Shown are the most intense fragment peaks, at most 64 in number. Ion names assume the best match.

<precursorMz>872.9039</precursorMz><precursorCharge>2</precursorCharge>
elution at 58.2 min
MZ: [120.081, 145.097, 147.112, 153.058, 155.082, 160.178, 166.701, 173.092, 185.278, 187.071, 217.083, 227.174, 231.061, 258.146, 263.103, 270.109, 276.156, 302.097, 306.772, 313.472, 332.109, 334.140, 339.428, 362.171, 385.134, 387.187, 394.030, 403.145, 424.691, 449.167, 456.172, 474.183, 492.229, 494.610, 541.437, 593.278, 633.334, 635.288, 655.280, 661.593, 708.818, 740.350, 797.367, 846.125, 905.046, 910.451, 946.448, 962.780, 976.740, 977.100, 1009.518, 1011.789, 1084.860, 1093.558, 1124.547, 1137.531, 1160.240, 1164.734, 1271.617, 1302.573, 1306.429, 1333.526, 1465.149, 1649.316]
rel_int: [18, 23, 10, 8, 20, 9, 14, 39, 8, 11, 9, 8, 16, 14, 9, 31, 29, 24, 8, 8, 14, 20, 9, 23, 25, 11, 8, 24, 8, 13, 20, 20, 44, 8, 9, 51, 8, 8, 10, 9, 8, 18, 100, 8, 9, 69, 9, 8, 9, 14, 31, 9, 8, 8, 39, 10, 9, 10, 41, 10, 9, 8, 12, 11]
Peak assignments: 120.081: imm. F; 145.097: a2; 147.112: y1; 155.082: b2-H2O; 173.092: b2; 187.071: int. N[Deamidated]A; 217.083: int. TD; 231.061: int. DN[Deamidated]; 258.146: y2-H2O; 263.103: int. FD; 270.109: b3-H2O; 276.156: y2; 302.097: int. DN[Deamidated]A; 332.109: int. TDN[Deamidated]; 334.140: int. N[Deamidated]AF; 362.171: int. FDV; 385.134: b4-H2O; 387.187: y3-H2O; 403.145: b4; 449.167: int. DN[Deamidated]AF; 456.172: b5-H2O; 474.183: b5; 492.229: y4; 593.278: y5; 740.350: y6; 797.367: y7; 910.451: y8; 1009.518: y9; 1124.547: y10; 1271.617: y11
Putative IDs:
1) ATDN[Deamidated]AFDVLGFTSEEK, probability 99%
Mass error: +5.3 ppm; Intensity explained: 72%; Taxon: Homo sapiens; Measured neutral mass: 1743.793 Da; Stretches of unproven order: A1-T2, D3-N4, S13-E14

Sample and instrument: The sample is from Homo sapiens. Sample details: clinical group: histologically normal; time: adult; material: heart; extract: basic reversed-phase peptide fractionation; method: basic reversed-phase fractionation, LTQ Orbitrap Velos; fraction: 01. Frag. method: HCD.